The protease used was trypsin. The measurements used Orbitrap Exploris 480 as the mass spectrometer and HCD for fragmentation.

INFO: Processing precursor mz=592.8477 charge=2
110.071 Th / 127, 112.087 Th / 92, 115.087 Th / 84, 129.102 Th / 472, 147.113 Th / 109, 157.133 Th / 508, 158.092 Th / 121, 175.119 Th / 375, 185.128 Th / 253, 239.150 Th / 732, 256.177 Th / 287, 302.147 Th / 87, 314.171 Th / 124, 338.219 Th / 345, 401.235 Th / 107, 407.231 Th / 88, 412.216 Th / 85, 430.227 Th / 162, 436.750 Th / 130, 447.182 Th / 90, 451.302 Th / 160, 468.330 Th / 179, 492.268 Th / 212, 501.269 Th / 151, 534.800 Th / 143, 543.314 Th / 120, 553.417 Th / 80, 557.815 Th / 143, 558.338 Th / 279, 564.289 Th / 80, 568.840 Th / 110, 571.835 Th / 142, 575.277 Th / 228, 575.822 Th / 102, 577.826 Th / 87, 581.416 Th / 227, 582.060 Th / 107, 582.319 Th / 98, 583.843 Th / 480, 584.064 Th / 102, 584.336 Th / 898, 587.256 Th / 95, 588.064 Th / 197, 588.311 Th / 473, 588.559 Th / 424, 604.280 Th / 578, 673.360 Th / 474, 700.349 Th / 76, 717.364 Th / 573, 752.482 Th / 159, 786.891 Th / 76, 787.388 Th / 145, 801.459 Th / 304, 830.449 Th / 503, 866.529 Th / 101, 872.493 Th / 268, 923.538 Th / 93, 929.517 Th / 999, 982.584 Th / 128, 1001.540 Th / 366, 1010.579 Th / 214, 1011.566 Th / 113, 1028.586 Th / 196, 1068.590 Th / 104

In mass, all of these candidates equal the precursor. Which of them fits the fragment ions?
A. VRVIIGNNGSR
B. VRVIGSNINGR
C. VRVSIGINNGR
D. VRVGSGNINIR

It is A, VRVIIGNNGSR.

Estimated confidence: 99%
Assignments:
175.119: y1 +R
604.280: y6
717.364: y7 +I
830.449: y8 +I
929.517: y9 +V
543.314: y10(2+) +R
256.177: b2 +VR
468.330: b4 +VI
581.416: b5 +I
752.482: b7 +GN
866.529: b8 +N
923.538: b9 +G
1010.579: b10 +S
158.092: y1-17
302.147: y3-17
587.256: y6-17
1068.590: y10-17
534.800: y10-17(2+)
239.150: b2-17
338.219: b3-17
451.302: b4-17
553.417: a5
982.584: a10
583.843: parent-18(2+)
584.336: parent-17(2+)
112.087: imm(R-17)
Probably mixed in: AIEAKDGAALRA (2+, m/z 593.33): b2 185.128, b3 314.171, y6 558.338, y7 673.360, y8 801.459, y9 872.493, y10 1001.540